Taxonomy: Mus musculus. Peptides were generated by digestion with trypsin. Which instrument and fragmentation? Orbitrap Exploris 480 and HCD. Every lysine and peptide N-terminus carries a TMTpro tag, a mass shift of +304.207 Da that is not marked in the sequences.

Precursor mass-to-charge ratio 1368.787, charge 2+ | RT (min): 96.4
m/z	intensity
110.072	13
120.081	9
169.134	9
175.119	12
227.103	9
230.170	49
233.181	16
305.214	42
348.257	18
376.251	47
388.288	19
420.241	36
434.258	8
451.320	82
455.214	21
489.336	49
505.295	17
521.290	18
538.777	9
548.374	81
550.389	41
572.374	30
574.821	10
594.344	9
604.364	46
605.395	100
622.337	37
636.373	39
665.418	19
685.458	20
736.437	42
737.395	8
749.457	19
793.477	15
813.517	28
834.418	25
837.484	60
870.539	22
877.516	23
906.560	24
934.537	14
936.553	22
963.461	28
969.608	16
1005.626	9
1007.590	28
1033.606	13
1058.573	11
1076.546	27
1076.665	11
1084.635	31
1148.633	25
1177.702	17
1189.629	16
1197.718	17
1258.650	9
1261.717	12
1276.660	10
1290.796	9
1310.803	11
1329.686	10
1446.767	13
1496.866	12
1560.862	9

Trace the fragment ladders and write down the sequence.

Given a precursor m/z of 1368.787 and a charge of 2+, the neutral mass equals 2735.559 Da.

Take water plus a proton (19.018) as the start and read the y series from the C-terminus:
y1 451.320: +432.302 = K(+304.21)
y2 550.389: +99.069 = V
y3 665.418: +115.029 = D
y4 793.477: +128.059 = Q
y5 906.560: +113.083 = L/I
y6 1005.626: +99.066 = V
y7 1076.665: +71.039 = A
y8 1177.702: +101.037 = T
y9 1290.796: +113.094 = L/I
The last y ion falls 1445.77 short of MH+, which corresponds to a gap (residues unknown)

b-ion ladder, read starting at the N-terminus, from a single proton (1.007):
b1 420.241: +419.234 = D with the terminal +304.21
b2 521.290: +101.049 = T
b3 622.337: +101.047 = T
b5 834.418: +212.081 = perhaps D + P (order unknown)
b6 963.461: +129.043 = E
b7 1076.546: +113.085 = L/I
b8 1189.629: +113.083 = L/I
b9 1276.660: +87.031 = S
b11 1446.767: +170.107 = perhaps A + V, or G + L/I (order unknown)

What the steps support is DTT[gap 212.081]ELLS[gap 170.107]LTAVLQDVK; they leave the rest open. Any L could be I.

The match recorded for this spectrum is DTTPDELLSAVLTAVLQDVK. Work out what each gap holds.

212.081 = PD (calculated 212.080)
170.107 = AV (calculated 170.106)
The peptide's calculated mass is 2735.545 Da.

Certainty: firm, 99%
Fragment assignments: 305.214 (tag ion), 420.241 (b(1)), 451.320 (y(1)), 455.214 (int PDEL), 521.290 (b(2)), 550.389 (y(2)), 594.344 (a(3)), 622.337 (b(3)), 665.418 (y(3)), 793.477 (y(4)), 834.418 (b(5)), 906.560 (y(5)), 963.461 (b(6)), 1005.626 (y(6)), 1076.546 (b(7)), 1076.665 (y(7)), 1177.702 (y(8)), 1189.629 (b(8)), 1258.650 (b(9)-18), 1276.660 (b(9)), 1290.796 (y(9)), 1329.686 (b(10)-18), 1446.767 (b(11))